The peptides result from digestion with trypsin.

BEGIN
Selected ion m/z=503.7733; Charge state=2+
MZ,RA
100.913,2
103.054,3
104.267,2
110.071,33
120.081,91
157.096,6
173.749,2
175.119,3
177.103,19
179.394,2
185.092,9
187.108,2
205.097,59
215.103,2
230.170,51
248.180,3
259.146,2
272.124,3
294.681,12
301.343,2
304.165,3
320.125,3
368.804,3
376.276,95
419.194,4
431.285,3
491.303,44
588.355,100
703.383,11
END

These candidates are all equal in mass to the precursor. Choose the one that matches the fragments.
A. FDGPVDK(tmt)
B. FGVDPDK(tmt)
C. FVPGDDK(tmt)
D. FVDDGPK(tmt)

B
Number of matched b and y ions: 3 for A, 7 for B, 2 for C and 1 for D.

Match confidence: very high
Fragment assignments: 588.355 -> y3, 376.276 -> y1, 120.081 -> immonium F, 205.097 -> b2, 230.170 -> tag ion, 491.303 -> y2, 177.103 -> a2, 703.383 -> y4, 157.096 -> internal GV, 419.194 -> b4, 272.124 -> internal GVD, 304.165 -> b3, 215.103 -> internal VD, 187.108 -> internal VD-CO